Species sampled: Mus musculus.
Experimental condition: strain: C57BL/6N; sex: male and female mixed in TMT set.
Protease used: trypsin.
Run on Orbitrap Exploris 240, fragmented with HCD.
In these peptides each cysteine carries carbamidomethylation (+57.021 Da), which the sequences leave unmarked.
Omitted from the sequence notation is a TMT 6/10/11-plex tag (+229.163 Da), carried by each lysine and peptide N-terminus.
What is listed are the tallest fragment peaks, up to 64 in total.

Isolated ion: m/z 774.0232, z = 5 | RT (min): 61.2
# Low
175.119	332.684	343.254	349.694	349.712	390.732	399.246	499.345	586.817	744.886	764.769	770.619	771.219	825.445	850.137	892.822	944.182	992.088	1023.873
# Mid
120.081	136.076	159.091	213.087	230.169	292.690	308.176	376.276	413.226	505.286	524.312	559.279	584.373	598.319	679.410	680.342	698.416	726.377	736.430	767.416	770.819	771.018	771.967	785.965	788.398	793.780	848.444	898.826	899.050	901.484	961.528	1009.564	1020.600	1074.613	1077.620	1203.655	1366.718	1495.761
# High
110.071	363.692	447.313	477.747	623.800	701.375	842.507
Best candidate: LGVTADDVKNVIIWGNHSSTQYPDVNHAK 99%
Modified residues: only the fixed ones
Chemical formula: C164[13C]12H276N43[15N]3O51
Monoisotopic mass: 3865.0731 Da
Error: +1.7 ppm
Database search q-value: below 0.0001
From protein: Malate dehydrogenase, cytoplasmic (Mdh1, P14152)
Organism: Mus musculus
Measured neutral mass: 3865.080 Da
What each peak is: 110.071 immonium H; 447.313 y2; 701.375 y10^2; 842.507 b12^2; 899.050 b13^2; 376.276 y1; 785.965 b11^2; 1009.564 y7; 292.690 y3^2; 584.373 y3; 736.430 b10^2; 230.169 whole tag; 901.484 b7; 136.076 immonium Y; 1077.620 b16^2; 505.286 y7^2; 771.018 precursor-NH3^5 2nd isotope; 698.416 y4; 770.819 precursor-NH3^5 isotope; 159.091 immonium W; 679.410 b9^2; 213.087 int PD; 898.826 b21^3; 788.398 y12^2; 1020.600 b15^2; 1023.873 b24^3; 770.619 precursor-NH3^5; 771.219 precursor-NH3^5 3rd isotope; 499.345 b3; 349.712 y4^2; 390.732 y5-NH3^2; 343.254 b1; 399.246 y5^2; 586.817 y8^2; 992.088 b14^2; 744.886 y11^2